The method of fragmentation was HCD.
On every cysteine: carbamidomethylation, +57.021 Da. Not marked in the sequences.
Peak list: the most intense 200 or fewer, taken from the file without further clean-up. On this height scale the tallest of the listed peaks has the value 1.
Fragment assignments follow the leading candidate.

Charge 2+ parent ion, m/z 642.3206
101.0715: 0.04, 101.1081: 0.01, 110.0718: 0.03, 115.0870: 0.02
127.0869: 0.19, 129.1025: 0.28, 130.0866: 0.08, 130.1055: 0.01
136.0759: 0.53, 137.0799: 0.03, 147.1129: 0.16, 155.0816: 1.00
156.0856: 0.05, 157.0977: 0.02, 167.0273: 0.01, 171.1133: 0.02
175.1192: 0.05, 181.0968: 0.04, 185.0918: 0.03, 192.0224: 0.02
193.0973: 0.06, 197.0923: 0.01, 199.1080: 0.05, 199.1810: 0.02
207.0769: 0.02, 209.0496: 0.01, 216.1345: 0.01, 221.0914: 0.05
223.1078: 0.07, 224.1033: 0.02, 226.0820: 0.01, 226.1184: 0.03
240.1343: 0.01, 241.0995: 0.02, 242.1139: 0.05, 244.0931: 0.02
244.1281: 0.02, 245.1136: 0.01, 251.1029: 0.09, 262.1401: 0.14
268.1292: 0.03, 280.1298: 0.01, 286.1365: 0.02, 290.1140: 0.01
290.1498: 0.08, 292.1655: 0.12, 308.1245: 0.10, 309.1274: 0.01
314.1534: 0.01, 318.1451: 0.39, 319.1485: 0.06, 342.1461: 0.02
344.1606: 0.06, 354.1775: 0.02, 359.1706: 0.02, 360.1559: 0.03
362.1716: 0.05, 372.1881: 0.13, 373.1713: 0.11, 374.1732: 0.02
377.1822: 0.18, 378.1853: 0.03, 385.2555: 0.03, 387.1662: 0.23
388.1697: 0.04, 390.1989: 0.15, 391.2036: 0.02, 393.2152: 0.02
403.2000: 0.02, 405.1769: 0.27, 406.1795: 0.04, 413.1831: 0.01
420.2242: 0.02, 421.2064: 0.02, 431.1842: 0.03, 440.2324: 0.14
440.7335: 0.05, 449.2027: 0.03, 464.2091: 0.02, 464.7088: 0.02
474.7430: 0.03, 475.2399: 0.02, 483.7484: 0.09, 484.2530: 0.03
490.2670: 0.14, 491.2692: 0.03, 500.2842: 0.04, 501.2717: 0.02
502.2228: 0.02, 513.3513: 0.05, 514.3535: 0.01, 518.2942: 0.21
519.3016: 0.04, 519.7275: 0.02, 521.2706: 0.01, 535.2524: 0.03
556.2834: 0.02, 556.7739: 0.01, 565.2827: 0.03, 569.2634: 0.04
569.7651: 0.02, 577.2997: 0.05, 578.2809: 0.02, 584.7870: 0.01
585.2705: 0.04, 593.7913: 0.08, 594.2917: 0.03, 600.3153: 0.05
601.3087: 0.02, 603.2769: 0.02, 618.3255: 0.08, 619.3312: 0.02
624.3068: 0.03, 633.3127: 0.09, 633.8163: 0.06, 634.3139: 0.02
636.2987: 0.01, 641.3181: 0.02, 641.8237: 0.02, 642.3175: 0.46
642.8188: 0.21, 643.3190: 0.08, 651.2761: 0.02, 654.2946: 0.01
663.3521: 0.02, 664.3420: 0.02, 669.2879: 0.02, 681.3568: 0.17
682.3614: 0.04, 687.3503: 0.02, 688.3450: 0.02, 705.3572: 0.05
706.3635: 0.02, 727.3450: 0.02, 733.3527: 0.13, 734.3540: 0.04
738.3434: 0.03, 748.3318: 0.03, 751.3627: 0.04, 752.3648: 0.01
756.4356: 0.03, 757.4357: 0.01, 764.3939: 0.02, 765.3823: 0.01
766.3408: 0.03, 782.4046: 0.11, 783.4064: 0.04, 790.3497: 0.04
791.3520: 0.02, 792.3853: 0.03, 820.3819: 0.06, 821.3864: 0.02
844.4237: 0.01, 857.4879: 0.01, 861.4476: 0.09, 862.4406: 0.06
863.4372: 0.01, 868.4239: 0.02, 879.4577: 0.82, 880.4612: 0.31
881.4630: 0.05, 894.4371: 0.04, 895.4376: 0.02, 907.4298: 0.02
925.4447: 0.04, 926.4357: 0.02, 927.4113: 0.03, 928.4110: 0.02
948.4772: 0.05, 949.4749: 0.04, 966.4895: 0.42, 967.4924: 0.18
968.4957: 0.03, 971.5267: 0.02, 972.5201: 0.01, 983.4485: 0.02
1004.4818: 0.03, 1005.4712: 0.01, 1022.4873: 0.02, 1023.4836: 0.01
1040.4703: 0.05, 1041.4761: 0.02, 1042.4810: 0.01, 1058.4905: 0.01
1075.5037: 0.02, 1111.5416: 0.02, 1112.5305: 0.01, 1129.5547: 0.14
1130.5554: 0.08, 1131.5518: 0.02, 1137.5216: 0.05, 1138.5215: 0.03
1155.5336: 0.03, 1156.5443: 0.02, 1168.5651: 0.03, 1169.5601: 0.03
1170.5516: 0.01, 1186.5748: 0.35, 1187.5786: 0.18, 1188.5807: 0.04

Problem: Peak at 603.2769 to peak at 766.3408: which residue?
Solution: Between the peaks lies a gap of 163.0639, matching tyrosine (Y), for which the residue mass is 163.0633.

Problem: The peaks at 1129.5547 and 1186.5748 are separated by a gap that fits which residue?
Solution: Difference 57.0201, in line with glycine (G) (residue mass 57.0215).

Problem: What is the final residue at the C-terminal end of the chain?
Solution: Lysine [K].

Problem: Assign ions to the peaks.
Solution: 147.1129 = y1; 262.1401 = y2; 390.1989 = y3; 518.2942 = y4; 681.3568 = y5; 782.4046 = y6; 879.4577 = y7; 440.2324 = y7^2; 966.4895 = y8; 483.7484 = y8^2; 1129.5547 = y9; 565.2827 = y9^2; 1186.5748 = y10; 593.7913 = y10^2; 155.0816 = b2; 318.1451 = b3; 405.1769 = b4; 603.2769 = b6; 766.3408 = b7; 894.4371 = b8; 1022.4873 = b9; 1137.5216 = b10; 569.2634 = b10^2; 129.1025 = y1-H2O; 130.0866 = y1-NH3; 244.1281 = y2-H2O; 245.1136 = y2-NH3; 372.1881 = y3-H2O; 373.1713 = y3-NH3; 500.2842 = y4-H2O; 501.2717 = y4-NH3; 663.3521 = y5-H2O; 764.3939 = y6-H2O; 765.3823 = y6-NH3; 861.4476 = y7-H2O; 948.4772 = y8-H2O; 474.7430 = y8-H2O^2; 1111.5416 = y9-H2O; 1112.5305 = y9-NH3; 1168.5651 = y10-H2O; 584.7870 = y10-H2O^2; 387.1662 = b4-H2O; 585.2705 = b6-H2O; 748.3318 = b7-H2O; 1004.4818 = b9-H2O; 1005.4712 = b9-NH3; 127.0869 = a2; 290.1498 = a3; 377.1822 = a4; 738.3434 = a7; 633.3127 = precursor-H2O^2; 642.3175 = precursor^2; 157.0977 = SP-CO internal; 171.1133 = PT-CO internal; 181.0968 = PT-H2O internal; 185.0918 = SP internal; 193.0973 = GY-CO internal; 199.1080 = PT internal; 221.0914 = GY internal; 223.1078 = YS-CO internal; 244.0931 = QD internal; 251.1029 = YS internal; 290.1140 = GYS-H2O internal; 292.1655 = YK internal; 308.1245 = GYS internal; 344.1606 = PTY-H2O internal; 362.1716 = PTY internal; 393.2152 = TYK internal; 420.2242 = YKQ internal; 449.2027 = YSPT internal; 490.2670 = PTYK internal; 521.2706 = TYKQ internal; 535.2524 = YKQD internal; 618.3255 = PTYKQ internal; 733.3527 = PTYKQD internal; 101.0715 = immonium Q; 101.1081 = immonium K; 136.0759 = immonium Y; 130.1055 = y1-H2O+i; 137.0799 = immonium Y+i; 156.0856 = b2+i; 309.1274 = GYS internal+i; 319.1485 = b3+i; 374.1732 = y3-NH3+i; 378.1853 = a4+i; 388.1697 = b4-H2O+i; 391.2036 = y3+i; 406.1795 = b4+i; 440.7335 = y7^2+i; 475.2399 = y8-H2O^2+i; 484.2530 = y8^2+i; 491.2692 = PTYK internal+i; 519.3016 = y4+i; 569.7651 = b10^2+i; 594.2917 = y10^2+i; 619.3312 = PTYKQ internal+i; 633.8163 = precursor-H2O^2+i; 634.3139 = precursor-H2O^2+2i; 642.8188 = precursor^2+i; 643.3190 = precursor^2+2i; 682.3614 = y5+i; 734.3540 = PTYKQD internal+i; 783.4064 = y6+i; 880.4612 = y7+i; 881.4630 = y7+2i; 895.4376 = b8+i; 949.4749 = y8-H2O+i; 967.4924 = y8+i; 968.4957 = y8+2i; 1023.4836 = b9+i; 1130.5554 = y9+i; 1131.5518 = y9+2i; 1138.5215 = b10+i; 1169.5601 = y10-H2O+i; 1187.5786 = y10+i; 1188.5807 = y10+2i

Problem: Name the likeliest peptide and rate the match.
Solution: PGYSPTYKQDK
Conf.: firm
Close rivals: none

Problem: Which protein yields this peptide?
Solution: Cathepsin B (CTSB, P07858), residues 213 to 223.

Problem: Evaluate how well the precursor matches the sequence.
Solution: The m/z should be 642.3170 in theory, so the error is +5.7 ppm.